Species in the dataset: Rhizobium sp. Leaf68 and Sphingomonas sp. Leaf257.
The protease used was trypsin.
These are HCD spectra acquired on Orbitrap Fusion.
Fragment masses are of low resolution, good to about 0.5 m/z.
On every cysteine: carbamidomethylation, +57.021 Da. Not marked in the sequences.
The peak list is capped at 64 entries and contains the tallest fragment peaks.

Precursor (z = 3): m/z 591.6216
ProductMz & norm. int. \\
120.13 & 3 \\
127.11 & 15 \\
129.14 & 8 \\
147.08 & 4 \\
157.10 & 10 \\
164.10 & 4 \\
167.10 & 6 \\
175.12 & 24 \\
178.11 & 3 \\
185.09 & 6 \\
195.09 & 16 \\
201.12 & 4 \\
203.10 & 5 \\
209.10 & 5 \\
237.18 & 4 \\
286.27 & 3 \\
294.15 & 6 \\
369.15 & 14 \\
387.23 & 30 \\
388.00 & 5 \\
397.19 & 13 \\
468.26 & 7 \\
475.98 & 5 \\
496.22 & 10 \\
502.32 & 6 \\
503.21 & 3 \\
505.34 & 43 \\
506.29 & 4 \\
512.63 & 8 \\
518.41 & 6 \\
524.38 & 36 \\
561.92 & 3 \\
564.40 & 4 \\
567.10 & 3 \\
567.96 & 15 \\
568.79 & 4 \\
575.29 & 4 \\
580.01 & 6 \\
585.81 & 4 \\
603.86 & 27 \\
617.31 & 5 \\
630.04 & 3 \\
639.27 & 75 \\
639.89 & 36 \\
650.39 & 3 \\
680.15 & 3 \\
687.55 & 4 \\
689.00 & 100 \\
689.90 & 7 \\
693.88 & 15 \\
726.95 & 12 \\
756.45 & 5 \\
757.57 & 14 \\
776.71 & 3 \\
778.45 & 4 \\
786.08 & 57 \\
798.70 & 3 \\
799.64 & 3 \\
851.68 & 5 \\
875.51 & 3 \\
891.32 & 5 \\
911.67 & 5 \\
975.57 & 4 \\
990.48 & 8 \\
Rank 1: AMGHVAGNFDRDDVIR [0.99]
Modified residues: none; Calculated mass: 1771.8424 Da; Precursor mass error: +0.3 ppm; Matched intensity: 65%; Observed mass: 1771.843 Da
Fragment ions: 120.13 -> F immonium, 157.10 -> y1-H2O, 175.12 -> y1, 185.09 -> b2-H2O, 203.10 -> b2, 387.23 -> y3, 397.19 -> b4, 468.26 -> a5, 496.22 -> b5, 502.32 -> y4, 505.34 -> y13³⁺, 524.38 -> y14³⁺, 567.96 -> y15³⁺, 575.29 -> y9²⁺, 603.86 -> y10²⁺, 617.31 -> y5, 639.27 -> y11²⁺, 689.00 -> y12²⁺, 693.88 -> b13²⁺, 757.57 -> y13²⁺, 786.08 -> y14²⁺